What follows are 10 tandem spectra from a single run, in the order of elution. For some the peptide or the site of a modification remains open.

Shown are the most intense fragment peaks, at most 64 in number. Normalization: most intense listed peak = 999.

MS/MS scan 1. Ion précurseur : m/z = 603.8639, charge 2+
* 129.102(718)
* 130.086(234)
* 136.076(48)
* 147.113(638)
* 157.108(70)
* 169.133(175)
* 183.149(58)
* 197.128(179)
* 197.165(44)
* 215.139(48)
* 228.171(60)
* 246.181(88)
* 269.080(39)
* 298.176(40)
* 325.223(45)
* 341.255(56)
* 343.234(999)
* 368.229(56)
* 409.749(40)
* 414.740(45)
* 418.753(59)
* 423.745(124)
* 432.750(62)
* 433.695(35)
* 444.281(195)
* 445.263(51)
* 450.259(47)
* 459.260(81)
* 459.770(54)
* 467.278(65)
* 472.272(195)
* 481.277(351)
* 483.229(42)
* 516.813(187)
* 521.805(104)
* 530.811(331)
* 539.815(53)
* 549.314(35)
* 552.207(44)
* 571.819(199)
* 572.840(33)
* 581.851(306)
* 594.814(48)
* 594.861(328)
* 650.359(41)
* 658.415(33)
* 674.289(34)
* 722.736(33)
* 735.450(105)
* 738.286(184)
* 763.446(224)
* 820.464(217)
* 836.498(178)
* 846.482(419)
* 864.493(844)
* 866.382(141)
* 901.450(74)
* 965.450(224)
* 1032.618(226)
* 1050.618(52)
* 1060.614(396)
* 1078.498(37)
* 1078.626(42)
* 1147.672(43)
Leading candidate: RTKYTITPVK
Confidence: 0.99
Could also be: none
Peak identities: 129.102 -> y1-H2O | 130.086 -> y1-NH3 | 136.076 -> imm. Y | 147.113 -> y1 | 169.133 -> int PV-CO | 197.128 -> int PV | 215.139 -> int TI | 228.171 -> y2-H2O | 246.181 -> y2 | 298.176 -> int TPV | 325.223 -> y3-H2O | 343.234 -> y3 | 423.745 -> b7-H2O(2+) | 432.750 -> b7(2+) | 444.281 -> y4 | 472.272 -> b8-H2O(2+) | 481.277 -> b8(2+) | 521.805 -> b9-H2O(2+) | 530.811 -> b9(2+) | 549.314 -> b4 | 594.861 -> parent-H2O(2+) | 650.359 -> b5 | 658.415 -> y6 | 735.450 -> a6 | 763.446 -> b6 | 836.498 -> a7 | 846.482 -> b7-H2O | 864.493 -> b7 | 1032.618 -> a9 | 1050.618 -> y9 | 1060.614 -> b9

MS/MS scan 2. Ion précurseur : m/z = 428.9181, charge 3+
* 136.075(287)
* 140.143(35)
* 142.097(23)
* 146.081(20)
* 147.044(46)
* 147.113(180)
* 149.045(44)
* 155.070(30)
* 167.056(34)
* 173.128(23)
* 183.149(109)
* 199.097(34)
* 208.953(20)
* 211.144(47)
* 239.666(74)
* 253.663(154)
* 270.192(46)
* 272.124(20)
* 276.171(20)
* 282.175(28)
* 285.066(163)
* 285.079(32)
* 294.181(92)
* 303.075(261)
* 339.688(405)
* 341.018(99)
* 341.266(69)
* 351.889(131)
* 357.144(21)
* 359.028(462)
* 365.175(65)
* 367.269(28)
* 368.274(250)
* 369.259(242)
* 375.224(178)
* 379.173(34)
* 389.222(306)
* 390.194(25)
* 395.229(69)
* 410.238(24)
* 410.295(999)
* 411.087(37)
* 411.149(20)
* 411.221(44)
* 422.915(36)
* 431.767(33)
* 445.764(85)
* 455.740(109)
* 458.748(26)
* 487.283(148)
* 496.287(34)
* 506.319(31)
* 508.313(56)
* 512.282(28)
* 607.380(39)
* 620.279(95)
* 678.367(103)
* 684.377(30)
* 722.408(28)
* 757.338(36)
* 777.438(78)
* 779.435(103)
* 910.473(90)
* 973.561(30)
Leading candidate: RIVHGDVLTFK
Confidence: 0.99
Could also be: none
Peak identities: 147.113 -> y1 | 253.663 -> b4(2+) | 270.192 -> b2 | 272.124 -> int GDV | 276.171 -> y2-H2O | 282.175 -> b5(2+) | 294.181 -> y2 | 339.688 -> b6(2+) | 341.266 -> a3 | 369.259 -> b3 | 389.222 -> b7(2+) | 395.229 -> y3 | 422.915 -> parent-H2O(3+) | 445.764 -> b8(2+) | 458.748 -> y8(2+) | 487.283 -> b9-H2O(2+) | 496.287 -> b9(2+) | 506.319 -> b4 | 508.313 -> y4 | 607.380 -> y5 | 678.367 -> b6 | 722.408 -> y6 | 777.438 -> b7 | 779.435 -> y7 | 973.561 -> b9-H2O

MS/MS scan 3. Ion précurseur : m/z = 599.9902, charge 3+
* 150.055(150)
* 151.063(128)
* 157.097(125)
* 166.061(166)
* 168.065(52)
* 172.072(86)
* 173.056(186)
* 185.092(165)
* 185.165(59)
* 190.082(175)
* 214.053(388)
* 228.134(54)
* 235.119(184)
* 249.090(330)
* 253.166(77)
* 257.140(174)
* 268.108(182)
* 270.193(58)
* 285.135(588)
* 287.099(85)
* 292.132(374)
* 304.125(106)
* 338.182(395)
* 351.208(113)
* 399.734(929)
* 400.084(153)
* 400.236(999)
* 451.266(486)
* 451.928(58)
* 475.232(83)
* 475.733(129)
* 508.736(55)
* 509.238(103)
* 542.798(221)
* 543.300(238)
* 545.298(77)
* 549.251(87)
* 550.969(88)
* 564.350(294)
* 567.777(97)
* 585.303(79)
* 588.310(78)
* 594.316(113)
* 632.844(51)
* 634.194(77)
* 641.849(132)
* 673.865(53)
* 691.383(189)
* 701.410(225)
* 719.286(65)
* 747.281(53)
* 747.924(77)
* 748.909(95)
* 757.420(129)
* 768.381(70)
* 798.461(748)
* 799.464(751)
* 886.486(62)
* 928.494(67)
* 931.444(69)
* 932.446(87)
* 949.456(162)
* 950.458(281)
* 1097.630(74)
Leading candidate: FHGTVKAENGKLVINGN
Confidence: 0.90
Could also be: none
Peak identities: 172.072 -> y2-H2O | 173.056 -> y2-NH3 | 190.082 -> y2 | 257.140 -> a2 | 285.135 -> b2 | 287.099 -> y3-NH3 | 304.125 -> y3 | 550.969 -> y16(3+) | 585.303 -> b11(2+) | 594.316 -> parent-NH3(3+) | 632.844 -> b12-H2O(2+) | 641.849 -> b12(2+) | 691.383 -> b13(2+) | 747.924 -> b14(2+) | 748.909 -> y15-NH3(2+) | 757.420 -> y15(2+)

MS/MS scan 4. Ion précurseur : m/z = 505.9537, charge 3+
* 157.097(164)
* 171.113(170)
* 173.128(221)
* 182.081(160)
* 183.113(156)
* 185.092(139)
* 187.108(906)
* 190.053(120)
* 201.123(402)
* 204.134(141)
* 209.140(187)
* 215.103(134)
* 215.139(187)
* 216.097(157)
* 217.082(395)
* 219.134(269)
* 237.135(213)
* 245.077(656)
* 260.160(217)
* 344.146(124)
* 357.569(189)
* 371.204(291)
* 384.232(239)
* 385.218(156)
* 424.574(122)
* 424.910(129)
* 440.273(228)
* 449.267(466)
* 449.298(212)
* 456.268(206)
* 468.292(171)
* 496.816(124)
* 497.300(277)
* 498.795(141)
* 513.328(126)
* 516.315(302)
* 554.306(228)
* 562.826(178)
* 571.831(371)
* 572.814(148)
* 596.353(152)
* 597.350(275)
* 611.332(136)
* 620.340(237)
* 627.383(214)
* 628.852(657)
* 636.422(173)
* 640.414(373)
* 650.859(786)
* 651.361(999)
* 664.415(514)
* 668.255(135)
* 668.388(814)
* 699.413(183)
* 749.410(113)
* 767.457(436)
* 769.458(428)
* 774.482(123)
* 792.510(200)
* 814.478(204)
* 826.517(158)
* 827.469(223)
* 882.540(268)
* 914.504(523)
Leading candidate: RLDKLTVTSQNLQ
Confidence: 0.90
Could also be: none
Peak identities: 260.160 -> y2 | 385.218 -> b3 | 498.795 -> b9-H2O(2+) | 562.826 -> b10-H2O(2+) | 571.831 -> b10(2+) | 620.340 -> b11-NH3(2+) | 628.852 -> b11(2+) | 826.517 -> b7
Probably mixed in: DEVAFRKF [z=2] - 245.077 -> b2 | 344.146 -> b3 | 597.350 -> y4 | 668.388 -> y5 | 767.457 -> y6

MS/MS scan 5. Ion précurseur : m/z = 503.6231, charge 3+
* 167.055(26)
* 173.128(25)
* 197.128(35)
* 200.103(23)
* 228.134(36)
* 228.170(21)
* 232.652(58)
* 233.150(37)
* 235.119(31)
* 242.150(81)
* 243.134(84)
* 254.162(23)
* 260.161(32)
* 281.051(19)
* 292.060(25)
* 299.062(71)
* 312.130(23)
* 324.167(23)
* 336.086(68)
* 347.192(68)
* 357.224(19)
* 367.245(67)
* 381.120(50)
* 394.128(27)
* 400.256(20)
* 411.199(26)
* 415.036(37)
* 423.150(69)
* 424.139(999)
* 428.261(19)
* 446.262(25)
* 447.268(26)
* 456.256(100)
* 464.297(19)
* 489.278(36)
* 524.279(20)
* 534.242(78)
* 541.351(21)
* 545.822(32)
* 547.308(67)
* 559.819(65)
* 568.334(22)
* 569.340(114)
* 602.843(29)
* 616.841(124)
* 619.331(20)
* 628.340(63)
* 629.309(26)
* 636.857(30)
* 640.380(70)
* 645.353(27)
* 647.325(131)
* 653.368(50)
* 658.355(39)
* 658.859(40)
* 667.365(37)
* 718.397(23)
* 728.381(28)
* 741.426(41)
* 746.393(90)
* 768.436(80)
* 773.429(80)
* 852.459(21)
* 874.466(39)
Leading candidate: REAVIAQISSHVKA
Confidence: 0.90
Could also be: none
Peak identities: 428.261 -> a4 | 456.256 -> b4 | 524.279 -> y5-NH3 | 569.340 -> b5 | 628.340 -> y6 | 640.380 -> b6 | 741.426 -> y7 | 768.436 -> b7 | 852.459 -> y8-NH3

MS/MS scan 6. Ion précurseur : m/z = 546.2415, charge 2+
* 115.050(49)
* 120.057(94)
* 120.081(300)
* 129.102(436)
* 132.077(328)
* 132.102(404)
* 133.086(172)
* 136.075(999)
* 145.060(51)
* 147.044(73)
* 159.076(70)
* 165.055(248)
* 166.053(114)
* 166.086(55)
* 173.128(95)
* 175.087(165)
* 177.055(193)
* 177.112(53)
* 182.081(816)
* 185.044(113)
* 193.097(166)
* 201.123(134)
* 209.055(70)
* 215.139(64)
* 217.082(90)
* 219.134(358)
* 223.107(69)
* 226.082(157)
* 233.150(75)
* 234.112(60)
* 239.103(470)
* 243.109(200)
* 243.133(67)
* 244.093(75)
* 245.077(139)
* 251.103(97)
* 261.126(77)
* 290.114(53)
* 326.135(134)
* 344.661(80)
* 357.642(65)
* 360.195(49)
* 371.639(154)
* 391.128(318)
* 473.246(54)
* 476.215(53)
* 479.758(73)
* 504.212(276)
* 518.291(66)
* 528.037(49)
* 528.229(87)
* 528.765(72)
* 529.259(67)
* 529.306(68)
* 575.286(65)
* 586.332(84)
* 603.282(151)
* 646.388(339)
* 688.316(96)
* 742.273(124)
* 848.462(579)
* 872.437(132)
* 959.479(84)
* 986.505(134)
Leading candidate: NEM[Oxidation]LVYSGY
Confidence: 0.99
Could also be: none
Peak identities: 136.075 -> imm. Y | 182.081 -> y1 | 226.082 -> b2-H2O | 239.103 -> y2 | 244.093 -> b2 | 326.135 -> y3 | 360.195 -> int M[Oxidation]LV | 391.128 -> b3 | 476.215 -> a4 | 504.212 -> b4 | 575.286 -> a5 | 603.282 -> b5

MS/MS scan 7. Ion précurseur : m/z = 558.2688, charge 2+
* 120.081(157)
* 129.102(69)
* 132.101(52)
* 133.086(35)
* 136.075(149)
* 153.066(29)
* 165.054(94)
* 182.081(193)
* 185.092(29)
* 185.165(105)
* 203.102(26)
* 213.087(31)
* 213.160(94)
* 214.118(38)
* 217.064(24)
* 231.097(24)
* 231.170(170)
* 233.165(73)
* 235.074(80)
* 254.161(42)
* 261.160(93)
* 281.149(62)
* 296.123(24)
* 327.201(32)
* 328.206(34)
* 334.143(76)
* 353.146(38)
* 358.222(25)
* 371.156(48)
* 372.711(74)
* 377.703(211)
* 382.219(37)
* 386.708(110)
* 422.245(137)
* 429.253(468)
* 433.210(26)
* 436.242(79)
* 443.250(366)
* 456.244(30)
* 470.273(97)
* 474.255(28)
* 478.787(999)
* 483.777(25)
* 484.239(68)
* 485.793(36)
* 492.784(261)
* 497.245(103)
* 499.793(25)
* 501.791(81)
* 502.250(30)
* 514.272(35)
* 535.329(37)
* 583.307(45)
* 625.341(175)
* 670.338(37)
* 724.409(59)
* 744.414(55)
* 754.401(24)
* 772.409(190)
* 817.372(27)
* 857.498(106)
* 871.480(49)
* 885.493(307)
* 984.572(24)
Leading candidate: ETTGIVSM[Oxidation]VY
Confidence: 0.90
Could also be: none
Peak identities: 136.075 -> imm. Y | 182.081 -> y1 | 203.102 -> a2 | 213.087 -> b2-H2O | 231.097 -> b2 | 281.149 -> y2 | 371.156 -> b4-H2O | 474.255 -> a5 | 484.239 -> b5-H2O | 502.250 -> b5 | 583.307 -> b6-H2O | 670.338 -> b7-H2O | 817.372 -> b8-H2O

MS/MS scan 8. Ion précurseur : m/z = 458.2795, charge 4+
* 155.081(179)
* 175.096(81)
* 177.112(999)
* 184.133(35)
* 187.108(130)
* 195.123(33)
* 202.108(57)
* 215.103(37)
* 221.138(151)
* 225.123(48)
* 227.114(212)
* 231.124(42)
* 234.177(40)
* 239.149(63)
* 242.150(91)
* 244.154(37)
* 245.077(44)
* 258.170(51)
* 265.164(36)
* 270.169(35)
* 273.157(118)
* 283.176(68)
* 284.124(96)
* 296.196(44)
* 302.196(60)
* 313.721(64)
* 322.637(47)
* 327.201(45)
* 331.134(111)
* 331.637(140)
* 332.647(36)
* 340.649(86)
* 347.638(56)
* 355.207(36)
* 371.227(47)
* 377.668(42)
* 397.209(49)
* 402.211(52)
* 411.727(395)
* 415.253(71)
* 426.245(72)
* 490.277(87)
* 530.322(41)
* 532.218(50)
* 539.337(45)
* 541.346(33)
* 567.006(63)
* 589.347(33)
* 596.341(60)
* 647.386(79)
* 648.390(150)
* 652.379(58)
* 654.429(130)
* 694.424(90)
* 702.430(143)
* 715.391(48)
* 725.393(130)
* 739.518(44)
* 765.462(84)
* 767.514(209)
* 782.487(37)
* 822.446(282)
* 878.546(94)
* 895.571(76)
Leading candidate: IQTAVRLLLPGELAKHA
Confidence: 0.99
Could also be: none
Peak identities: 225.123 -> b2-NH3 | 227.114 -> y2 | 242.150 -> b2 | 270.169 -> y5(2+) | 284.124 -> int PGE | 355.207 -> y3 | 397.209 -> b4-NH3 | 411.727 -> y8(2+) | 426.245 -> y4 | 530.322 -> y15(3+) | 596.341 -> int PGELAK | 652.379 -> b6-NH3 | 694.424 -> b13-NH3(2+) | 725.393 -> y7 | 765.462 -> b7-NH3 | 782.487 -> b7 | 822.446 -> y8 | 878.546 -> b8-NH3 | 895.571 -> b8

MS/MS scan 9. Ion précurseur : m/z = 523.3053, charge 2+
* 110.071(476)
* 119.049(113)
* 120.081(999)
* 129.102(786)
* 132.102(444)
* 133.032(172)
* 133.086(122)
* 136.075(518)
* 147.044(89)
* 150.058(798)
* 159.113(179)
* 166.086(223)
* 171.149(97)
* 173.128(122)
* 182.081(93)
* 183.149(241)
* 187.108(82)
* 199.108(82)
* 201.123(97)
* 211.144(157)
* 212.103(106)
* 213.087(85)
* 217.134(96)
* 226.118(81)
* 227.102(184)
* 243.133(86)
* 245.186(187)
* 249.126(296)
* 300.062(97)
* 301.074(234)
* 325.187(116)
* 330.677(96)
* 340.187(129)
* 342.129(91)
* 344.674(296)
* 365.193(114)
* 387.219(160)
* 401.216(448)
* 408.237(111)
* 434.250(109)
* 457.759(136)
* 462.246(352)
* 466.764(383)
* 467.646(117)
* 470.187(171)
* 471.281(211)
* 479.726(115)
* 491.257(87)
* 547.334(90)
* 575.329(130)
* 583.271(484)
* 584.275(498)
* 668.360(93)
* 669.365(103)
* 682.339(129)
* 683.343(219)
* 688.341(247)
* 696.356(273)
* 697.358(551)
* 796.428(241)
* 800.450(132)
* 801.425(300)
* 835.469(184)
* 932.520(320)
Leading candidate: LPNHPELIL
Confidence: 0.65
Could also be: LPNIHPELL (0.25)
Different peptides fit this precursor.
Peak identities for the leading candidate: 110.071 -> imm. H | 132.102 -> y1 | 183.149 -> a2 | 211.144 -> b2 | 245.186 -> y2 | 325.187 -> b3 | 340.187 -> int PEL | 344.674 -> b6(2+) | 401.216 -> b7(2+) | 434.250 -> a4 | 457.759 -> b8(2+) | 462.246 -> b4 | 466.764 -> y8(2+) | 688.341 -> b6 | 801.425 -> b7 | 835.469 -> y7 | 932.520 -> y8

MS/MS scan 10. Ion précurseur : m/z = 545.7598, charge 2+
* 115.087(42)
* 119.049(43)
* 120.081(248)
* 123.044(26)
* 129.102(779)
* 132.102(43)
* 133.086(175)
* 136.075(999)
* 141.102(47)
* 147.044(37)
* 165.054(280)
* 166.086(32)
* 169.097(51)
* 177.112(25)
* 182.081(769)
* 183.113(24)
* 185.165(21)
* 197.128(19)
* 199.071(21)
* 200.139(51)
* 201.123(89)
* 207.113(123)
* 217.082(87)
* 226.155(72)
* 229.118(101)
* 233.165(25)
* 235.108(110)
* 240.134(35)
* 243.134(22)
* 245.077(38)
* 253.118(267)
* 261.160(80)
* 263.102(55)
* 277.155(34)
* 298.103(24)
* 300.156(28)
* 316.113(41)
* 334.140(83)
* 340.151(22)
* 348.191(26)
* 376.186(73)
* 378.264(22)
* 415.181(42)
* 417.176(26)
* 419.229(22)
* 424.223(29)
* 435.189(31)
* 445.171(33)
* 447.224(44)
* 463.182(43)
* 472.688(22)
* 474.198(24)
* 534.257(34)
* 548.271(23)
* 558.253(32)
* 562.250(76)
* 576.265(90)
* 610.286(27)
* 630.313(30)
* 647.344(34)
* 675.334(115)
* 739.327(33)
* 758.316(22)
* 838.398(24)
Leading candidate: VEADFLYAY
Confidence: 0.99
Could also be: none
Peak identities: 120.081 -> imm. F | 136.075 -> imm. Y | 182.081 -> y1 | 201.123 -> a2 | 229.118 -> b2 | 233.165 -> int FL-CO | 235.108 -> y2-H2O | 253.118 -> y2 | 261.160 -> int FL | 263.102 -> int DF | 277.155 -> int LY | 298.103 -> int EAD-H2O | 300.156 -> b3 | 316.113 -> int EAD | 334.140 -> int ADF | 348.191 -> int LYA | 376.186 -> int DFL | 415.181 -> b4 | 424.223 -> int FLY | 447.224 -> int ADFL | 463.182 -> int EADF | 534.257 -> a5 | 562.250 -> b5 | 647.344 -> a6 | 675.334 -> b6 | 838.398 -> b7

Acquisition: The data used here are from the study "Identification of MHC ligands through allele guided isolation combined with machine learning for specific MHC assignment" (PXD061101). Taxonomy: Homo sapiens. Sample details: strain: LP-1; material: cell line MHC class I immunopeptides; extract: 35% acetonitrile C18 elution. The spectra come from peptides that were not subjected to protease digestion. Spectra from Q Exactive, fragmentation method HCD.